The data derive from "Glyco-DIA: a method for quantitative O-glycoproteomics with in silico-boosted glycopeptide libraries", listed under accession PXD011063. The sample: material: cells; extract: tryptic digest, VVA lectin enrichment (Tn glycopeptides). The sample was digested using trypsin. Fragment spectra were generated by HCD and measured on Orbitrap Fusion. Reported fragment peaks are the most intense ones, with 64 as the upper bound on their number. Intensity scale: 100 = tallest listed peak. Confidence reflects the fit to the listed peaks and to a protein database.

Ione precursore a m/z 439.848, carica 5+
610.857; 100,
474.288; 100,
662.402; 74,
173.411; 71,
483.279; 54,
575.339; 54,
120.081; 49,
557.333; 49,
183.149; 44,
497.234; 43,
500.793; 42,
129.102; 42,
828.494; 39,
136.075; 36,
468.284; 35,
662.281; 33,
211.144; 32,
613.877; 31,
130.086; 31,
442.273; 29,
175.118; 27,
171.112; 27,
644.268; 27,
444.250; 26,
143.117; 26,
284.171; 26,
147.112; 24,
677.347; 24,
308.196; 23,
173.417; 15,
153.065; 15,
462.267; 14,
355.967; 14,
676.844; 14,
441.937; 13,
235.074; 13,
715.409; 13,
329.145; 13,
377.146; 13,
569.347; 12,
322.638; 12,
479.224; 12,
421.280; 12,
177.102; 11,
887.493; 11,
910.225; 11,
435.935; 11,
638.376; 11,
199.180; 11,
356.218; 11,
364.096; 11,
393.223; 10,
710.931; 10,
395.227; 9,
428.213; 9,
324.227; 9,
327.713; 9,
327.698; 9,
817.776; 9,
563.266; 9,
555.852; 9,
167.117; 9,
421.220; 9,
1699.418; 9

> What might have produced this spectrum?
  QEAVSM[Oxidation]IPPLLLNVRPHHK	near certain

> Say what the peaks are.
y1-18 129.102
y1-17 130.086
y1 147.112
y2 284.171
internal-IPP 308.196
internal-PLL 324.227
b3 329.145
internal-IPPL 421.280
b4 428.213
y11^3 441.937
y7^2 444.250
y12^3 474.288
b5-18 497.234
y8^2 500.793
y9^2 557.333
y10^2 613.877
b6-18 644.268
b6 662.281
y11^2 662.402
y12^2 710.931
y7 887.493

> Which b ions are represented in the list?
b3, b4 and b6.

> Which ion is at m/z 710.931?
For m/z 710.931, the assignment is y12^2: the last 12 residues (PPLLLNVRPHHK), charge 2+.